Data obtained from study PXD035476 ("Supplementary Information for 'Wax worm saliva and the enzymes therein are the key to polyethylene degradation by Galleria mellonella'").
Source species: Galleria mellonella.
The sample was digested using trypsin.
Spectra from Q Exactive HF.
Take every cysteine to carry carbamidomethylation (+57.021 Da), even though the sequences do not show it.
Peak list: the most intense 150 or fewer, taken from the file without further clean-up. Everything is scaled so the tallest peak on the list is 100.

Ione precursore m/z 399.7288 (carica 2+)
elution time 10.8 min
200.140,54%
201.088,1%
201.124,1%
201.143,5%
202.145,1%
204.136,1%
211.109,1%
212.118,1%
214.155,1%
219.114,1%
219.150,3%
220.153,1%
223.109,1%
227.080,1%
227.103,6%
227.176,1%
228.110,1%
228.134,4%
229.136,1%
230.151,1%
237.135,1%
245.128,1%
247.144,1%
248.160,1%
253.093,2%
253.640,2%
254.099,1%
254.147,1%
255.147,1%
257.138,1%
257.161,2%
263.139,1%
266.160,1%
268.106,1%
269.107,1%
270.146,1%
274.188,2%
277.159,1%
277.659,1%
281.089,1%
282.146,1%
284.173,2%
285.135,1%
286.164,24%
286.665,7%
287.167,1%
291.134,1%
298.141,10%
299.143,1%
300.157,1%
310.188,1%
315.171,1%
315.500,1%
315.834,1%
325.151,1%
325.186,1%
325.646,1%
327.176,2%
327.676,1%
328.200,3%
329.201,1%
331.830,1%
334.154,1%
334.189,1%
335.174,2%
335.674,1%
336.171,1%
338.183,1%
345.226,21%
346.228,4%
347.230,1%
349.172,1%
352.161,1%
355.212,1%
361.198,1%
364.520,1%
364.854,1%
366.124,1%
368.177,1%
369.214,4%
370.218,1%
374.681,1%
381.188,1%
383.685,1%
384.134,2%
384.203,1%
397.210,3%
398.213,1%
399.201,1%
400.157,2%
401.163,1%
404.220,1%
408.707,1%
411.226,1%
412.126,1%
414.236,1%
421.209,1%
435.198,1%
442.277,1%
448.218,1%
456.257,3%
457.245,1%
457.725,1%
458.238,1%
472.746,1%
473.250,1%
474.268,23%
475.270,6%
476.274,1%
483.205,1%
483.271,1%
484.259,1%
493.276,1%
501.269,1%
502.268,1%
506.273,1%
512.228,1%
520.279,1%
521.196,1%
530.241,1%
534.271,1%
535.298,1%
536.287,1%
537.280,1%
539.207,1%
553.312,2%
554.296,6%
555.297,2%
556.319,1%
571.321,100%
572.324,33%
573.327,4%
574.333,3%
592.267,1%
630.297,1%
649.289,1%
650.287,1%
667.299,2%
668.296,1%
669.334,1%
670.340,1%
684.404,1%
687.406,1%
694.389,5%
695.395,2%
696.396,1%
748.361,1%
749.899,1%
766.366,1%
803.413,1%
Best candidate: NLPEAVR [99%]
PTMs: none; Precursor mass error: +4.4 ppm; Intensity explained: 81%; Bond coverage: 5 of 6; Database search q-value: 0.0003; Observed mass: 797.443 Da; Residues whose order the peaks leave open: V6-R7
Assigned peaks: 571.321: y5, 200.140: a2, 572.324: y5 iso1, 286.164: y5^2, 474.268: y4, 345.226: y3, 298.141: int. PEA, 286.665: y5^2 iso1, 475.270: y4 iso1, 554.296: y5-NH3, 227.103: int. PE, 201.143: a2 iso1, 573.327: y5 iso2, 228.134: b2, 346.228: y3 iso1, 397.210: int. PEAV, 574.333: y5 iso3, 456.257: y4-H2O, 328.200: y3-NH3, 257.161: y2-NH3, 553.312: y5-H2O, 555.297: y5-NH3 iso1, 274.188: y2, 277.159: y5-H2O^2, 287.167: y5^2 iso2, 457.245: y4-NH3, 299.143: int. PEA iso1, 201.088: int. EA, 476.274: y4 iso2, 398.213: int. PEAV iso1, 411.226: int. LPEA, 325.186: b3, 684.404: y6, 329.201: y3-NH3 iso1, 300.157: int. EAV, 347.230: y3 iso2, 229.136: b2 iso1, 282.146: int. EAV-H2O, 211.109: b2-NH3, 334.189: y6-NH3^2, 202.145: a2 iso2, 277.659: y5-H2O^2 iso1